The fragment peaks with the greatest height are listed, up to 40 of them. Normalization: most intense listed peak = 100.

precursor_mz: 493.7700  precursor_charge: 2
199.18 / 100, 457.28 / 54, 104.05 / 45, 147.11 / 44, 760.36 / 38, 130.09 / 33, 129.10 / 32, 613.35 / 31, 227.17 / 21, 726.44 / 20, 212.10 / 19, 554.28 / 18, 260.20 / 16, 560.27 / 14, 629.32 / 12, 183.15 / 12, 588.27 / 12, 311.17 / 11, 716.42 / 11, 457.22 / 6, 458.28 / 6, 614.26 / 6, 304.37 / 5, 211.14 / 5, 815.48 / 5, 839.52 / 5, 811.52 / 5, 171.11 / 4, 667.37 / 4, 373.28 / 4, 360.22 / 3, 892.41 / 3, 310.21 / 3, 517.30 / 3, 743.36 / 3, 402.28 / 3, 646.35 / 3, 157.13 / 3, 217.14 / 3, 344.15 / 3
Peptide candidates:
- IIMGDPNVK | firm
PTMs: none
Bond coverage: 4 of 8
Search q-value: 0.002
Neutral mass: 985.525 Da
Fragment annotation:
ion	m/z
a2	199.18
imm. M	104.05
y1	147.11
y7	760.36
y1-NH3	130.09
y1-H2O	129.10
b2	227.17
int. PN	212.10
y6	629.32
int. PNV	311.17
y3	360.22

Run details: Species sampled: Prorocentrum donghaiense. Sample details: material: cells (field phytoplankton); setting: coastal sea, dinoflagellate bloom area; extract: tryptic peptides, high-pH reversed-phase fraction. The sample was digested using trypsin. MS instrument: Q Exactive HF | fragmentation: HCD.